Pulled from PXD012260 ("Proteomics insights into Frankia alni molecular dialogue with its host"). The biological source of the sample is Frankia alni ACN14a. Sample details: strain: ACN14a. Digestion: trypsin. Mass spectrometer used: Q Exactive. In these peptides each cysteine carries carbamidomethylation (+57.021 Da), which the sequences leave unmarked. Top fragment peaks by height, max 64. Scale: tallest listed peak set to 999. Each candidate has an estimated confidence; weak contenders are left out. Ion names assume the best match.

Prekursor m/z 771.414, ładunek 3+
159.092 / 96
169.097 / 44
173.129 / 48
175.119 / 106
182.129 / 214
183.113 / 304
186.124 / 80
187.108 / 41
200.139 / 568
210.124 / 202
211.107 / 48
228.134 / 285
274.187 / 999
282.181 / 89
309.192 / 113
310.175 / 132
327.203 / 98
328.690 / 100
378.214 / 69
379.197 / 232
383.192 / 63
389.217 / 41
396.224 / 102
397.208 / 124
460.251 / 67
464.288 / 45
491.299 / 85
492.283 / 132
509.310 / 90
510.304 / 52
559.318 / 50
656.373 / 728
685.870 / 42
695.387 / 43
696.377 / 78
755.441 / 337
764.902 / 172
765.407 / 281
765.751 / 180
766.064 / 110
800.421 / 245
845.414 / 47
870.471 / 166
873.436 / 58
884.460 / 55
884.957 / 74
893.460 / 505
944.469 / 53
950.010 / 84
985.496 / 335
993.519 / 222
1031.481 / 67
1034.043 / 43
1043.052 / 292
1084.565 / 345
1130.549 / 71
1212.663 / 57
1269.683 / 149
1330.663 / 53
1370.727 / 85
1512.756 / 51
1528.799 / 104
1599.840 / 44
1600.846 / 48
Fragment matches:
y1 +R	175.12
y2 +V	274.19
y3 +D	389.22
y4 +A	460.25
y5 +V	559.32
y6 +P	656.37
y6++	328.69
y7 +V	755.44
y8 +D	870.47
y9 +D	985.50
y10 +V	1084.57
y11 +K	1212.66
y12 +G	1269.68
y13 +T	1370.73
y13++	685.87
y15 +GT	1528.80
y15++	764.90
y16 +A	1599.84
y16++	800.42
y17++ +W	893.46
y18++ +I	950.01
y19++ +S	993.52
y20++ +V	1043.05
b2 +QV	228.13
b3 +V	327.20
y17-H2O++	884.46
y20-H2O++	1034.04
b2-H2O	210.12
b2-NH3	211.11
b3-H2O	309.19
b3-NH3	310.18
b4-H2O	396.22
b4-NH3	397.21
b5-H2O	509.31
b6-H2O	695.39
b6-NH3	696.38
a2	200.14
p-H2O+++	765.41
int VS-H2O	169.10
int GK	186.12
int VS	187.11
int PVAD	383.19
imm(W)	159.09
y17-H2O++ isotope	884.96
y16 isotope	1600.85
Best hit: QVVSIWAGTTGKVDDVPVADVR
Confidence: 0.99
Modified residues: none
Elemental formula: C102H166N28O33
Calculated monoisotopic mass: 2311.2172 Da
Bond coverage: 19 of 21
Organism: Frankia alni